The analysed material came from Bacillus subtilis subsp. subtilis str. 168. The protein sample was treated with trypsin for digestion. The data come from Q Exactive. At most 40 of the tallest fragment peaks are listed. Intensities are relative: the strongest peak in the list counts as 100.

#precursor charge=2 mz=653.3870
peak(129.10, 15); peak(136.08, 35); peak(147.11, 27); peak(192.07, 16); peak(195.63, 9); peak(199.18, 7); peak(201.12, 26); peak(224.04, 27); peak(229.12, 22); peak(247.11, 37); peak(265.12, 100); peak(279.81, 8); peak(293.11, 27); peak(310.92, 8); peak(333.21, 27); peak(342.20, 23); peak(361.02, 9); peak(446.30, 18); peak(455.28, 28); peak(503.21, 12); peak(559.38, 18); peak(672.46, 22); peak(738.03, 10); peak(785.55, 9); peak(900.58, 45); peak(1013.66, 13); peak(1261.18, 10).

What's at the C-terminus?
K = lysine.

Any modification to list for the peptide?
No modification to report.

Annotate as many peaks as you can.
- 147.11: y1
- 333.21: y3
- 446.30: y4
- 559.38: y5
- 672.46: y6
- 785.55: y7
- 900.58: y8
- 1013.66: y9
- 293.11: b2
- 129.10: y1-H2O
- 503.21: b4-H2O
- 265.12: a2
- 201.12: internal LS
- 229.12: internal ID
- 342.20: internal IDI
- 455.28: internal IDIL
- 136.08: imm. Y

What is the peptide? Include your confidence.
* EYIDILLLSVK (0.99)

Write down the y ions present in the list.
y1, y3, y4, y5, y6, y7, y8 and y9.